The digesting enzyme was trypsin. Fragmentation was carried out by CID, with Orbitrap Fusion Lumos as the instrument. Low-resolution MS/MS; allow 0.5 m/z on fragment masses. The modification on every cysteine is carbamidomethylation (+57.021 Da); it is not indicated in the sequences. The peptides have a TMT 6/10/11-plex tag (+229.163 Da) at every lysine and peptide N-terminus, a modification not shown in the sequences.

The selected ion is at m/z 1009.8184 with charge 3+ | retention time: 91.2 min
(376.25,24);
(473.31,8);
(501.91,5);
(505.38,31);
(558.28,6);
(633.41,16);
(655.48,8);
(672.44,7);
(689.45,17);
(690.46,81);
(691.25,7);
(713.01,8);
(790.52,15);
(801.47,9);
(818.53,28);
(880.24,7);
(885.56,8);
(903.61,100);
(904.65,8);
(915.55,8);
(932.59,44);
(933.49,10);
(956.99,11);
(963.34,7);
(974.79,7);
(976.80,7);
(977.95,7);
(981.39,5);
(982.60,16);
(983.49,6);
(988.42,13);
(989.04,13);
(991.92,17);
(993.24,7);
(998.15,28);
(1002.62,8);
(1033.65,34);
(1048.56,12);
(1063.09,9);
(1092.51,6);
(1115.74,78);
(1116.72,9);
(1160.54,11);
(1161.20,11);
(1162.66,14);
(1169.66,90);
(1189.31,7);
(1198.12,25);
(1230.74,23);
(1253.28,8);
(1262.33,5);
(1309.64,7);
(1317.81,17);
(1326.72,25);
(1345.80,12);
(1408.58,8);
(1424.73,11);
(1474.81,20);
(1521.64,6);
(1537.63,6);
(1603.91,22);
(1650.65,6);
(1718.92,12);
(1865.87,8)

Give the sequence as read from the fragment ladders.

Precursor: m/z 1009.8184; charge: 3+; neutral mass: 3026.433 Da.

We read the y series from the C-terminus, starting from water plus a proton (19.018):
y1 376.25: +357.23 = K(+229.16)
y2 505.38: +129.13 = E
y3 633.41: +128.03 = Q
y4 690.46: +57.05 = G
y5 818.53: +128.07 = Q
y6 932.59: +114.06 = N
y7 1033.65: +101.06 = T
y8 1162.66: +129.01 = E
y9 1309.64: +146.98 = tentatively F, or M(+15.99)
y10 1424.73: +115.09 = D
Step from the last y ion to MH+: 1602.71 = a stretch of undetermined residues

b ions in order from the N-terminus, measured from a proton (1.007):
b? 473.31: +472.30 = tentatively D + Q, or E + N, or G + W, or R + S, after taking off the terminal +229.16, order unknown
b? 689.45: +216.14 = tentatively D + T, or E + S, order unknown
b? 790.52: +101.07 = T
b? 903.61: +113.09 = L/I
b? 1002.62: +99.01 = V
b? 1115.74: +113.12 = L/I
b? 1230.74: +115.00 = D
b? 1345.80: +115.06 = D
b? 1474.81: +129.01 = E
b? 1603.91: +129.10 = E
b? 1718.92: +115.01 = D
b? 1865.87: +146.95 = tentatively F, or M(+15.99)

These steps get as far as <gap 472.30><gap 216.14>TLVLDDEED<gap 146.95>ETNQGQEK, leaving the gaps open. L stands for leucine or isoleucine, which have the same mass.

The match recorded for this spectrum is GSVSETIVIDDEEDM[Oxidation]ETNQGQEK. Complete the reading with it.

472.30 = [TMT6plex]-GSV (calculated 472.285)
216.14 = SE (calculated 216.075)
146.95 = M[Oxidation] (calculated 147.035)
Its calculated mass is 3026.428 Da, and the precursor gives 3026.433.

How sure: 0.99
Explained peaks:
mz,ion
376.25,y1
505.38,y2
633.41,y3
690.46,y4
818.53,y5
932.59,y6
1033.65,y7
1162.66,y8
1309.64,y9
655.48,y9++
1424.73,y10
713.01,y10++
956.99,y14++
1063.09,y16++
473.31,b3
689.45,b5
790.52,b6
903.61,b7
1002.62,b8
501.91,b8++
1115.74,b9
1230.74,b10
1345.80,b11
1474.81,b12
1603.91,b13
1718.92,b14
1865.87,b15
998.15,b16++
1048.56,b17++
1169.66,b19++
1198.12,b20++
1262.33,b21++
1326.72,b22++
801.47,y5-NH3
915.55,y6-NH3
885.56,b7-H2O
989.04,b16-H2O++
1160.54,b19-H2O++
1189.31,b20-H2O++
1253.28,b21-H2O++
1317.81,b22-H2O++ or a11
904.65,b7 isotope
1116.72,b9 isotope